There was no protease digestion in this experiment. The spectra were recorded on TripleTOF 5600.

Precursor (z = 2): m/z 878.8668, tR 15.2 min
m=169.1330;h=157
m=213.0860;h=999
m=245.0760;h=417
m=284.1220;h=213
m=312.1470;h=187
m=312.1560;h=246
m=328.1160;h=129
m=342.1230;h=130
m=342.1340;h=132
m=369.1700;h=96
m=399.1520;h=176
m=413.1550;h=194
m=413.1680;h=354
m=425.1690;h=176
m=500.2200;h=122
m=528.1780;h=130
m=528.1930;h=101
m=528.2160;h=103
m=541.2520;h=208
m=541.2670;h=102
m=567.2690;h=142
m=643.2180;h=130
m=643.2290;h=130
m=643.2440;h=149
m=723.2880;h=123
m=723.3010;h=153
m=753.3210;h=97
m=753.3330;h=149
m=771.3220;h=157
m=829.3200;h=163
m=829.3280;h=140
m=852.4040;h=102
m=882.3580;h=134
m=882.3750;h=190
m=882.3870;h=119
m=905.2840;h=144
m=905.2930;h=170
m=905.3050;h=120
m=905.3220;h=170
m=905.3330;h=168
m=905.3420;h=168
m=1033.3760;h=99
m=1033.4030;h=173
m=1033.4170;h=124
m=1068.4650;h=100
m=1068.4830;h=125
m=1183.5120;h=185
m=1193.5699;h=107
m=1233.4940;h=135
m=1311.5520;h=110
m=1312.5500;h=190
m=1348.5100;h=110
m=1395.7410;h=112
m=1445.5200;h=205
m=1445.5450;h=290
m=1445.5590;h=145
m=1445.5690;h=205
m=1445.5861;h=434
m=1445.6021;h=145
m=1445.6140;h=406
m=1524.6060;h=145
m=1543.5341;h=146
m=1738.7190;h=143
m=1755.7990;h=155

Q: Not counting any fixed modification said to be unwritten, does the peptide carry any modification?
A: None.

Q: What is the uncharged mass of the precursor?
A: 1755.719 Da, obtained as 2 × (m/z − 1.00728).

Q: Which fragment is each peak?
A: 169.1330 -> a2 | 245.0760 -> y2-H2O | 312.1560 -> b3 | 723.2880 -> y12 2+ | 829.3280 -> y14 2+ | 852.4040 -> b8 | 905.3220 -> y7 | 1033.4170 -> y8 | 1233.4940 -> y10 | 1348.5100 -> y11 | 1445.5690 -> y12

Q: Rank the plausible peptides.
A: VPDPDAEKPEDWDED
Assignment confidence: 0.99

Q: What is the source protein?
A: Calnexin (CANX, P27824), residues 331 to 345.

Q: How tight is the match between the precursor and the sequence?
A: Error in ppm: +4.5 (calculated m/z 878.8629).